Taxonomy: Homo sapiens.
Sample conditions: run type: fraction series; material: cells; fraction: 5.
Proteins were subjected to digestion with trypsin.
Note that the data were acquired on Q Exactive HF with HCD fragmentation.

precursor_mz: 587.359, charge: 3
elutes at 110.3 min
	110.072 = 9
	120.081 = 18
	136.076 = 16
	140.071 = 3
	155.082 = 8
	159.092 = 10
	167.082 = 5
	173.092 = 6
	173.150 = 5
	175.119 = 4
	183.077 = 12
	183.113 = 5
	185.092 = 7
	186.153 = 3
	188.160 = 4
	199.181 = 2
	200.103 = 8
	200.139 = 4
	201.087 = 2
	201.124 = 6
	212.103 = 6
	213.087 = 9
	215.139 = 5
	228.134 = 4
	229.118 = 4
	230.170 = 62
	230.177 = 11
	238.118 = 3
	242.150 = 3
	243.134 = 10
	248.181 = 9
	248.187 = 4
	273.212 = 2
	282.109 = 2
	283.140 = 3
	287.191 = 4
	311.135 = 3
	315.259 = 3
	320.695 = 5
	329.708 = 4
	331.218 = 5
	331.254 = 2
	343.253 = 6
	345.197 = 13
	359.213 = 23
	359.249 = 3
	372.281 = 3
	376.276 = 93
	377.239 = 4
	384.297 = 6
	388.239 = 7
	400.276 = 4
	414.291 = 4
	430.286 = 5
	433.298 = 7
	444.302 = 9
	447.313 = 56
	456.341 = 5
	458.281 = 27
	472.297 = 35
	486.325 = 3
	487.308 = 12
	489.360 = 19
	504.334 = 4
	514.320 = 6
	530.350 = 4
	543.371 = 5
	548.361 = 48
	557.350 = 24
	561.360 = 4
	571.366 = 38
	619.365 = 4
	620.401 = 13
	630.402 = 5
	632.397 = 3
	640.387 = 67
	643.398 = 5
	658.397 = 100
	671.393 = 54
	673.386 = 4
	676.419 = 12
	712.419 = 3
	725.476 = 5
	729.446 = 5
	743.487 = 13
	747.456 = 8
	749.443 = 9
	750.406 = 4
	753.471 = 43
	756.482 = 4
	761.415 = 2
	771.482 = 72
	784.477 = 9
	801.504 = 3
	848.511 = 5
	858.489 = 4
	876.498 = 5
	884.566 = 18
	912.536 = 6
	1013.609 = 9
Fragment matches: y1 +K[+229.1629] at 376.276; y2 +A at 447.313; y3 +T at 548.361; y4 +Q at 676.419; y5 +A at 747.456; y6 +E at 876.498; b1 +[+229.1629]-E at 359.213; b2 +I at 472.297; b3 +V at 571.366; b4 +S at 658.397; b5 +L at 771.482; b6 +I at 884.566; b7 +E at 1013.609; y1-NH3 at 359.249; y2-NH3 at 430.286; y3-H2O at 530.350; y4-H2O 2+ at 329.708; y5-H2O at 729.446; y6-H2O at 858.489; b4-H2O at 640.387; b5-H2O at 753.471; a1 at 331.218; a2 at 444.302; a3 at 543.371; a4 at 630.402; a5 at 743.487; int TA-H2O at 155.082; int TA at 173.092; int EA-H2O at 183.077; int SL-H2O at 183.113; int AQ at 200.103; int EA at 201.087; int SL at 201.124; int IE-CO at 215.139; int IE at 243.134; whole tag at 230.170
Peptide candidates: {"[+229.1629]-EIVSLIEAQTAK[+229.1629]": "99%"}
Formula: C73[13C]8H140N16[15N]2O24; Intensity explained: 64%; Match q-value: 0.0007; Protein: Pre-mRNA cleavage complex 2 protein Pcf11 (PCF11, O94913); Position in protein: 53-64; Protein's organism: Homo sapiens; Residues the ladder does not order: none